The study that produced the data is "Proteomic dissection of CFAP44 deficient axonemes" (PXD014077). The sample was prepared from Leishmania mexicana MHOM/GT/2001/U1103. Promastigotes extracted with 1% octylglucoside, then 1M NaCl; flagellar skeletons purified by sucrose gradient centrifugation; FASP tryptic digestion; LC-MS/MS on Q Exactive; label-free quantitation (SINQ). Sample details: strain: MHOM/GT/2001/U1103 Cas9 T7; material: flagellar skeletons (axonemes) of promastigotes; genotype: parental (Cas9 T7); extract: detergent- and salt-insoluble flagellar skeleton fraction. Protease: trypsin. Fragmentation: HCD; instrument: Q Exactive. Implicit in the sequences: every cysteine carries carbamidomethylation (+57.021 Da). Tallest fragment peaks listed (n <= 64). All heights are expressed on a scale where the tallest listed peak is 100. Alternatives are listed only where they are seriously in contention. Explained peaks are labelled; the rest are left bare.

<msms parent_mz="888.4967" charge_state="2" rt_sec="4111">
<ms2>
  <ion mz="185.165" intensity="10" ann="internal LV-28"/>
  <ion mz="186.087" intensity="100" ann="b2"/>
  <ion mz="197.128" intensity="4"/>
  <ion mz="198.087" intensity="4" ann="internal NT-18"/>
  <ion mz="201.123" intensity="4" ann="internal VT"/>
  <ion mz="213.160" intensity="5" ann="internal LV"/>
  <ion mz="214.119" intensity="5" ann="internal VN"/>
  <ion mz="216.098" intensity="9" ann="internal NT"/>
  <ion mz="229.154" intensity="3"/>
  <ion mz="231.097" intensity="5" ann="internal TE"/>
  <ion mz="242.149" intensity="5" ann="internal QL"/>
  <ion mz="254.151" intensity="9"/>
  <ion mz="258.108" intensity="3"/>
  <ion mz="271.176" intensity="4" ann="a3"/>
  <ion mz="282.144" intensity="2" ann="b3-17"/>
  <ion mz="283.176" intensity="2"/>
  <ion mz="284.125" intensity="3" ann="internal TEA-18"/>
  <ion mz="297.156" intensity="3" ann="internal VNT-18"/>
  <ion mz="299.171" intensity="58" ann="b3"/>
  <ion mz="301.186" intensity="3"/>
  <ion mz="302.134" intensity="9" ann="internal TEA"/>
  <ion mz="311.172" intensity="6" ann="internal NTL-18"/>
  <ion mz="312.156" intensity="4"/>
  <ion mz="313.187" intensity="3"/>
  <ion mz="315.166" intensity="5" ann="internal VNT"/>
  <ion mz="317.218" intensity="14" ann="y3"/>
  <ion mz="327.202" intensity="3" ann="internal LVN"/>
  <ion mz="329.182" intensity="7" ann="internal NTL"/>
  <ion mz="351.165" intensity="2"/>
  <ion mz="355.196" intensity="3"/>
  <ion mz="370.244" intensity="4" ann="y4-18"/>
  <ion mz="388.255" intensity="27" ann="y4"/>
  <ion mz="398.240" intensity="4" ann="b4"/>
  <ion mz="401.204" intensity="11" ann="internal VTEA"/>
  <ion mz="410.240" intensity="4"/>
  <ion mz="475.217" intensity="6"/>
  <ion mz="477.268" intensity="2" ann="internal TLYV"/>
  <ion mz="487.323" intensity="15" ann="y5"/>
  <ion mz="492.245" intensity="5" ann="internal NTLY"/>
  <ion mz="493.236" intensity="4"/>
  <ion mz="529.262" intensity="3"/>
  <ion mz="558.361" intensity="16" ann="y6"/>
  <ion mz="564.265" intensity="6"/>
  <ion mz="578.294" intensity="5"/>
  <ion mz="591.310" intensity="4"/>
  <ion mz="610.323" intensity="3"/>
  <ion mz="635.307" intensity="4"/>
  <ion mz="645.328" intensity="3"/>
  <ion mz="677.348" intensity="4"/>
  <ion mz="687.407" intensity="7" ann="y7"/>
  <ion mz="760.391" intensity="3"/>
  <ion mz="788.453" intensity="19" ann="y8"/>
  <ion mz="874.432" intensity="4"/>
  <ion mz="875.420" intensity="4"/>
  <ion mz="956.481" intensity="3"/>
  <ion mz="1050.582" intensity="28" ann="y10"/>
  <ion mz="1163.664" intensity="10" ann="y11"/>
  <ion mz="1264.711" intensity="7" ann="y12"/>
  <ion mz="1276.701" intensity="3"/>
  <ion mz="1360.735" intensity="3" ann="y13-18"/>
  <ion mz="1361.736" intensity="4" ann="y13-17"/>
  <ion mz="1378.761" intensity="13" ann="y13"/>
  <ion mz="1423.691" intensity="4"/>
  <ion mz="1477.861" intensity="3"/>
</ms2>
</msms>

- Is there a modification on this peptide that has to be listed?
  None to report.

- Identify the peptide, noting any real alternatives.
  GQLVNTLYVTEAVAGIK (confident, 99%)